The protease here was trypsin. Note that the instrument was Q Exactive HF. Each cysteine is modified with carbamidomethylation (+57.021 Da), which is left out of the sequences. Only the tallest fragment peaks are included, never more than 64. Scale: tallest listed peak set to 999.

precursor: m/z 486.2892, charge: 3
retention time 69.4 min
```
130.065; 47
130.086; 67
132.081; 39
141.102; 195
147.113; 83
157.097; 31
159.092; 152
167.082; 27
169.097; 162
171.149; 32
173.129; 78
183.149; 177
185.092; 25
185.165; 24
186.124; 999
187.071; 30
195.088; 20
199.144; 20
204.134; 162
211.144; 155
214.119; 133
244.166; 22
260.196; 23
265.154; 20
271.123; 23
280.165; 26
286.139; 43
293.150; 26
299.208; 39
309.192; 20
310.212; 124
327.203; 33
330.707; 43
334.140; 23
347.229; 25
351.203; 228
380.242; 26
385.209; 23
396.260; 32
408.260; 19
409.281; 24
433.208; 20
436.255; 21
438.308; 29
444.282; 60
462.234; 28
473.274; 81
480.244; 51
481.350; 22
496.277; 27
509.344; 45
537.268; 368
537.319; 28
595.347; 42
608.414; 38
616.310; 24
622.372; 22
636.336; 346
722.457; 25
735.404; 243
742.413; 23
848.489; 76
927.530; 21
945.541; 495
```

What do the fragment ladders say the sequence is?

The neutral mass is 1455.846 Da for the 3+ precursor at m/z 486.2892.

For the y series, read from the C-terminus and start from water plus a proton (19.018):
y1 147.113: +128.095 = K
y2 204.134: +57.021 = G
y3 351.203: +147.069 = F
y4 480.244: +129.041 = E
y5 537.268: +57.024 = G
y6 636.336: +99.068 = V
y7 735.404: +99.068 = V
y8 848.489: +113.085 = L/I
y9 945.541: +97.052 = P
Delta (MH+ - last y): 511.31 = a stretch that the mass alone does not identify

From a start of one proton (1.007), the b ions read from the N-terminal end:
b2 214.119: +213.112 = a gap that may be G + R, or N + V (this step gives no order)
b3 327.203: +113.084 = L/I
b ion 722.457: +395.254 = a stretch that the mass alone does not identify

Joining the ladders at b 327.203 and y 945.541: 185.12 = a gap that may be G + K (this step gives no order)

The steps fix [213.112]L[185.12]PLVVGEFGK, where a mass stands for residues that they leave open. I and L are not distinguished.

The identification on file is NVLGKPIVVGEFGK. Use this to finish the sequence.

NV weighs 213.111, for the gap of 213.112.
GK weighs 185.116, for the gap of 185.12.
Total: 1455.845 Da calculated, 1455.846 Da from the precursor.

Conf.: very strong
Peaks accounted for: 147.11 = y1, 204.13 = y2, 351.20 = y3, 480.24 = y4, 537.27 = y5, 636.34 = y6, 735.40 = y7, 848.49 = y8, 945.54 = y9, 473.27 = y9^2+, 537.32 = y10^2+, 622.37 = y12^2+, 214.12 = b2, 327.20 = b3, 722.46 = b7, 130.09 = y1-NH3, 462.23 = y4-H2O, 927.53 = y9-H2O, 309.19 = b3-H2O, 186.12 = a2, 299.21 = a3, 157.10 = internal VG, 171.15 = internal VV-CO, 183.15 = internal PI-CO, 187.07 = internal GE, 199.14 = internal VV, 211.14 = internal PI, 286.14 = internal VGE, 310.21 = internal PIV, 334.14 = internal GEF, 385.21 = internal VVGE, 396.26 = internal LGKP, 409.28 = internal PIVV, 433.21 = internal VGEF, 438.31 = internal KPIV, 595.35 = internal PIVVGE